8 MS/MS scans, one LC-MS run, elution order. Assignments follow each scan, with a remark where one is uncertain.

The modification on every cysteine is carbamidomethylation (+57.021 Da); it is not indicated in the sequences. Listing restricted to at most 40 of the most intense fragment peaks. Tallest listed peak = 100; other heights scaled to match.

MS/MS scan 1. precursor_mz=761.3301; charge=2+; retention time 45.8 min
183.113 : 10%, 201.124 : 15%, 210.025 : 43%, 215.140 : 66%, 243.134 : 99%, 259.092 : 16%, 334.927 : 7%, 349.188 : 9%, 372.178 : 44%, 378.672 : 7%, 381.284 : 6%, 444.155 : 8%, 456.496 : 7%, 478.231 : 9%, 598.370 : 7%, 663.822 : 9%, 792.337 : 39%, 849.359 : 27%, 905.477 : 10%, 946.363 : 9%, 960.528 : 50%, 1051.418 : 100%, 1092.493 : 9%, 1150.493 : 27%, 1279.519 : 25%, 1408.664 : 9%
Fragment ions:
mz,ion
349.188,y3 +AMK
478.231,y4 +E
792.337,y7 +PGC
849.359,y8 +G
1051.418,y10 +SS[+27.9949]
1150.493,y11 +V
1279.519,y12 +E
243.134,b2 +IE
372.178,b3 +E
946.363,y9-H2O
215.140,a2
259.092,internal-EE
444.155,internal-PGCE
Peptide matches:
1) IEEVSS[+27.9949]GPGCEAMK	about even
2) IEEVS[+27.9949]SGPGCEAMK	about even
The fragments leave the site open.
Organism: Salmo salar

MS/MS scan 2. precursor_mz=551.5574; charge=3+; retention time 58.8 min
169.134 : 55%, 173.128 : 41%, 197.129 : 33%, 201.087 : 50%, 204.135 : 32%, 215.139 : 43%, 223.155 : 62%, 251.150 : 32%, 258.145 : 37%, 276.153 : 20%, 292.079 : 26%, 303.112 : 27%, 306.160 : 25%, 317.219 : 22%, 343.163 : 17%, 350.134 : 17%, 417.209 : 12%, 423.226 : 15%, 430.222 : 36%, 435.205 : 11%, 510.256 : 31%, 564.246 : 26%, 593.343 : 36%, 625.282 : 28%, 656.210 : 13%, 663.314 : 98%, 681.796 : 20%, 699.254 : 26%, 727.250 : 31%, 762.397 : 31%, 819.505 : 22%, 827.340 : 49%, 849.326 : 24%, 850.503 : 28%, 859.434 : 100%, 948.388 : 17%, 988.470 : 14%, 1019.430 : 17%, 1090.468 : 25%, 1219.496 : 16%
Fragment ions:
mz,ion
276.153,y2 +EK
423.226,y3 +F
510.256,y4 +S
625.282,y5 +D
849.326,y7 +SD[+21.9819]
948.388,y8 +V
1019.430,y9 +A
1090.468,y10 +A
1219.496,y11 +E
292.079,b2 +MC
258.145,y2-H2O
303.112,internal-CAA
343.163,internal-AAEA
350.134,internal-DSF
Peptide matches:
1) MCAAEAAVSDDSFEK, carrying a sodium ion in place of a proton (+21.982 Da) at an undetermined site	highly likely
Organism: Salmo salar

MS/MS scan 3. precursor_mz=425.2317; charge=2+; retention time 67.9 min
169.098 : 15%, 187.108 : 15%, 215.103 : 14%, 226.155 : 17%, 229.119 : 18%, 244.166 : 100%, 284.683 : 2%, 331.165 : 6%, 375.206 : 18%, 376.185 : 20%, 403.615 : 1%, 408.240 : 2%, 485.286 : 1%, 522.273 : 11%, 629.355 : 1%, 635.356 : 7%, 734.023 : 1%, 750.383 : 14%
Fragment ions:
mz,ion
244.166,y2 +PK
375.206,y3 +M
522.273,y4 +F
635.356,y5 +I
750.383,y6 +D
215.103,b2 +VD
226.155,y2-H2O
187.108,a2
229.119,internal-DI
376.185,internal-DIF
Peptide matches:
1) VDIFMPK	almost certain
Matched intensity: 89%
Organism: Salmo salar
Residues the ladder does not order: P6-K7

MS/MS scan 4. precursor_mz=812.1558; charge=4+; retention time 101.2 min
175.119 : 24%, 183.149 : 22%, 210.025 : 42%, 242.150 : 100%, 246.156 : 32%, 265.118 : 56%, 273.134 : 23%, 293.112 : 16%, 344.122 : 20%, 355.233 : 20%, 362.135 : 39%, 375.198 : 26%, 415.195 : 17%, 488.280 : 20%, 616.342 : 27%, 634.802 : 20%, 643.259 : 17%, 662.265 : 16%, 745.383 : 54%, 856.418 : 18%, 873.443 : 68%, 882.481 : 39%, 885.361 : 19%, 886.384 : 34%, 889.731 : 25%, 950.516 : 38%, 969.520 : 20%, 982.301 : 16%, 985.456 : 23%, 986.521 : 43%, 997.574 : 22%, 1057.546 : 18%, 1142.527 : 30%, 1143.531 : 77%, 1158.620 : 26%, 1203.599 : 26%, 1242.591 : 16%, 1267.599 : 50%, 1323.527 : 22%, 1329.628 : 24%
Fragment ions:
mz,ion
175.119,y1 +R
246.156,y2 +A
375.198,y3 +E
488.280,y4 +L
616.342,y5 +Q
745.383,y6 +E
873.443,y7 +Q
986.521,y8 +L
1158.620,y10 +TA
882.481,b8
969.520,b9 +S
856.418,y7-NH3
985.456,b18-NH3²⁺
415.195,internal-ASQQ
Peptide matches:
1) LRDIQNAASQQFNENAADVTALQEQLEAR as its M+2 isotope	more likely than not
2) LRDIQNAASQQFNEN[+0.9840]AADVTALQEQLEAR as its M+1 isotope	less likely
3) LRDIQNAASQQFN[+0.9840]ENAADVTALQEQLEAR as its M+1 isotope	less likely
Either deamidation, or the instrument picked a heavier isotope.
Organism: Salmo salar

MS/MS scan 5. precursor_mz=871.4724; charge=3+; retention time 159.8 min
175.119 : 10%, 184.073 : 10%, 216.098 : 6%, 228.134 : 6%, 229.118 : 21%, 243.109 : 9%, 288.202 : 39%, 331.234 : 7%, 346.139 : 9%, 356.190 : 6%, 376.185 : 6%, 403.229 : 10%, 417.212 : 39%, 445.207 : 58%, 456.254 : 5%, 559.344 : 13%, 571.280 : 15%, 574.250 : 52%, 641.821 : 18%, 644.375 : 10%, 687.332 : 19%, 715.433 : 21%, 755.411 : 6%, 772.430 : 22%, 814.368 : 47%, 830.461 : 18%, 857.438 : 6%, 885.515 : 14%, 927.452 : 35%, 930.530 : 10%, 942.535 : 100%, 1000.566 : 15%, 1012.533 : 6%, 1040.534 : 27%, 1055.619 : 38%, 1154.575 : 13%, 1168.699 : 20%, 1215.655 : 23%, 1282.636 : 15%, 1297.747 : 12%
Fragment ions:
mz,ion
331.234,y3 +ALK
559.344,y5 +LD
715.433,y7 +GV
830.461,y8 +D
1000.566,y10 +AV
1215.655,y12 +SQ
456.254,b4
571.280,b5 +D
814.368,b7 +QD
927.452,b8 +I
1040.534,b9 +L
1154.575,b10 +N
1282.636,b11 +Q
641.821,b11²⁺
1012.533,a9
356.190,internal-LNQ
Peptide matches:
1) RVAEDQDILNQISQAVDGVLDALK as its M+2 isotope	highly likely
Matched intensity: 35%
Organism: Salmo salar
Residues the ladder does not order: R1-E4, Q6-D7, S13-Q14, A15-V16, G18-V19, L20-D21, A22-K24

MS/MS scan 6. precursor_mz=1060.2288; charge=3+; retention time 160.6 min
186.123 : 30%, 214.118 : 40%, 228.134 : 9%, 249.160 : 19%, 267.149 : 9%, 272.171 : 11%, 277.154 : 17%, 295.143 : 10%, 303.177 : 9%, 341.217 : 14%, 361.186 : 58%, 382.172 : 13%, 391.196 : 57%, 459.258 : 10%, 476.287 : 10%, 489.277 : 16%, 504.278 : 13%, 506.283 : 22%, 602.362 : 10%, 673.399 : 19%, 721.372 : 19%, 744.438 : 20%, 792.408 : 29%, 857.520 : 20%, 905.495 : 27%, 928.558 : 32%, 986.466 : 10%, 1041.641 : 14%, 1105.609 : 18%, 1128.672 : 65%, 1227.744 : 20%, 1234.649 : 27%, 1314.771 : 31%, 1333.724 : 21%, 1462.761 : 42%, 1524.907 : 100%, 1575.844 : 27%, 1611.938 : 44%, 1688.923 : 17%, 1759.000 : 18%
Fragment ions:
mz,ion
272.171,y2 +PR
506.283,y4 +PH
721.372,y7 +SGA
361.186,y7²⁺
792.408,y8 +A
905.495,y9 +I
1105.609,y11 +SL
1234.649,y12 +E
1333.724,y13 +V
1462.761,y14 +E
1575.844,y15 +I
1688.923,y16 +L
277.154,b2 +LY
391.196,b3 +N
504.278,b4 +L
249.160,a2
476.287,a4
228.134,internal-NL
341.217,internal-NLL
Peptide matches:
1) LYNLLGVEDTEELLIEVESLIASGAPHPR as its M+1 isotope	almost certain
Matched intensity: 46%
Organism: Salmo salar
Residues the ladder does not order: L1-Y2, L5-L13, S19-L20, S23-A25, P26-H27, P28-R29

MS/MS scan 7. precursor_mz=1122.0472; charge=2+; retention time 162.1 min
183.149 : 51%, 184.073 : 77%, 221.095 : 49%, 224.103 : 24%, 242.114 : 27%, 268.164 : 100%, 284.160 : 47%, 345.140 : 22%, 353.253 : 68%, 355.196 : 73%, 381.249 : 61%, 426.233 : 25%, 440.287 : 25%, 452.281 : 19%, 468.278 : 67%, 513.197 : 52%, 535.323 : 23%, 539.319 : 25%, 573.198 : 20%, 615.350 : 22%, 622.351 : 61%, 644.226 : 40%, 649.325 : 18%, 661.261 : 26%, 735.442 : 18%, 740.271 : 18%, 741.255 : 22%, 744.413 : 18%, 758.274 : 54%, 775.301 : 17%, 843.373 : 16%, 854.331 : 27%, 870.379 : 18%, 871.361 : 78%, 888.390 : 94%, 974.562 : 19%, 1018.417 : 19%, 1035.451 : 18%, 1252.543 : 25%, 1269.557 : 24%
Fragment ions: no assignments
Peptide matches: unassigned

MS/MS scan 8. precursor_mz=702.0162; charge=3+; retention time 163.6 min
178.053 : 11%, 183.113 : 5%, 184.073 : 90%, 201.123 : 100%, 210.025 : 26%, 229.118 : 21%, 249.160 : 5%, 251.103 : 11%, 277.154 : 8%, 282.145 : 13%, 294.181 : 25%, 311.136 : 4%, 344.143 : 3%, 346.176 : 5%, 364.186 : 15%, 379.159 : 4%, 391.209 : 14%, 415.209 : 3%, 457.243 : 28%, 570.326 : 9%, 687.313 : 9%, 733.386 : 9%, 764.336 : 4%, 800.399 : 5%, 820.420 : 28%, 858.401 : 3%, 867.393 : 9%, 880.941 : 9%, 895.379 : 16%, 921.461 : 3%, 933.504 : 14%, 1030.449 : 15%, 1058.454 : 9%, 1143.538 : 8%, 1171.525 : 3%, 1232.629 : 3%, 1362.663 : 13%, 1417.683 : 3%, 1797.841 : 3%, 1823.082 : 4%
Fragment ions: no assignments
Peptide matches: not identified

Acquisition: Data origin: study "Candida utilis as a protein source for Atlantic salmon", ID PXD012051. Source species: Salmo salar. Sample conditions: material: blood plasma. Proteolytic enzyme: trypsin. MS used: Q Exactive.